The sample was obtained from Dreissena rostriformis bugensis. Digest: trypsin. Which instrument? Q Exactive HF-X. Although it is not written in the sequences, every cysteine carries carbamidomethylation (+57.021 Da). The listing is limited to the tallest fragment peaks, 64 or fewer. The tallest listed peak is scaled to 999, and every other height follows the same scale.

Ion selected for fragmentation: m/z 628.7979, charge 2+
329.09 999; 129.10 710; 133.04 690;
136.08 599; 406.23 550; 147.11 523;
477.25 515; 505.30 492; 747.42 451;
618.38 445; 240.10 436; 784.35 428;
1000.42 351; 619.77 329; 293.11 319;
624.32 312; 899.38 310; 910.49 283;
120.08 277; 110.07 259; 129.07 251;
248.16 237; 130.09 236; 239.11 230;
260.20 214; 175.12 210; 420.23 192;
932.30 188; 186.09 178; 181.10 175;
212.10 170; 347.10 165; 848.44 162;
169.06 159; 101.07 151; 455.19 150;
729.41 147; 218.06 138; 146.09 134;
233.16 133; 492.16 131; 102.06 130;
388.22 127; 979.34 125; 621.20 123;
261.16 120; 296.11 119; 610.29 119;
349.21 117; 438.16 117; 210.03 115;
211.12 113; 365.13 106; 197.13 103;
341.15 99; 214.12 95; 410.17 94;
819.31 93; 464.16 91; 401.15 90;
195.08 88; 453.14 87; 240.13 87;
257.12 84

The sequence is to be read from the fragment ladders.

Precursor (2+) at m/z 628.7979: neutral mass 1255.581 Da.

y series, C-terminal residue first, counted from water plus a proton (19.018):
y1 147.11: +128.09 = K
y2 248.16: +101.05 = T
y3 349.21: +101.05 = T
y4 406.23: +57.02 = G
y5 505.30: +99.07 = V
y6 618.38: +113.08 = L/I
y7 747.42: +129.04 = E
y8 910.49: +163.07 = Y
Last y ion to whole peptide (MH+): 346.10 = a gap that could be C(+57.02) + W

From these steps alone: [gap 346.10]YELVGTTK. Each L may be isoleucine.

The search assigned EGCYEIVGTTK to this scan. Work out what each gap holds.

346.10 Da is EGC[+57.0215], whose residues add up to 346.095.
Total: 1255.575 Da calculated, 1255.581 Da from the precursor.

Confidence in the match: high
Fragment ions: 147.11 is y(1); 248.16 is y(2); 349.21 is y(3); 406.23 is y(4); 505.30 is y(5); 618.38 is y(6); 747.42 is y(7); 910.49 is y(8); 347.10 is b(3); 129.10 is y(1)-H2O; 130.09 is y(1)-NH3; 388.22 is y(4)-H2O; 729.41 is y(7)-H2O; 169.06 is b(2)-H2O; 329.09 is b(3)-H2O; 492.16 is b(4)-H2O; 621.20 is b(5)-H2O; 102.06 is a(1); 453.14 is internal CYE; 133.04 is immonium C(cam); 136.08 is immonium Y